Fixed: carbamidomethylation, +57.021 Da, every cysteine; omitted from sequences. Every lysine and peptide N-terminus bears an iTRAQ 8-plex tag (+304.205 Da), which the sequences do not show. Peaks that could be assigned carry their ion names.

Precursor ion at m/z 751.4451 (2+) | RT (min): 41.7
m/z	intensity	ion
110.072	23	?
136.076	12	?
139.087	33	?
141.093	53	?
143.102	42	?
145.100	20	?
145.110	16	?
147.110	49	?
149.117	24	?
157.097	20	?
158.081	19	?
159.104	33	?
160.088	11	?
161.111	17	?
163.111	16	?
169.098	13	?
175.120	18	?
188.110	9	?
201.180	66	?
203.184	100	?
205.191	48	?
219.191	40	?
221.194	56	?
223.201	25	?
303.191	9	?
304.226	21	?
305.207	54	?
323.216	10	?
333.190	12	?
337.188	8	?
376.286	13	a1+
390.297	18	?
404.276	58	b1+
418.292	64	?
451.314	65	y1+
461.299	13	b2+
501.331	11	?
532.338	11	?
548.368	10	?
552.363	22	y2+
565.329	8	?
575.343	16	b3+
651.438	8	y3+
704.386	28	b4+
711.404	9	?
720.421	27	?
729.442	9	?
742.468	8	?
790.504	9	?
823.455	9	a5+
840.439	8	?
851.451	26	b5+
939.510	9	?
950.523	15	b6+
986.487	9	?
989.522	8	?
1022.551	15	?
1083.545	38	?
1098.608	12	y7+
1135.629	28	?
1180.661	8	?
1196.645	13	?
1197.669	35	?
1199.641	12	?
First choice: VGNEFVTK
How sure: almost certain, 99%
Modifications: only the fixed ones
Calculated mass: 1500.8762 Da
Explained intensity: 19%
Bonds covered: 7 of 7
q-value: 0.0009
Measured neutral mass: 1500.876 Da

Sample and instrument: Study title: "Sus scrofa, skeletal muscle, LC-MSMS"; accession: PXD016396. The material is from Sus scrofa domesticus. Sample details: run type: fraction series; strain: Duroc x Landrace x Large White crossbred; material: longissimus dorsi skeletal muscle; multiplexed diets: control (1.31% lysine), lysine deficiency (0.83% lysine), lysine rescue, pooled reference; fraction: 12. Peptides were produced with trypsin as the protease. For these measurements the instrument was Orbitrap Fusion and fragmentation was done by HCD.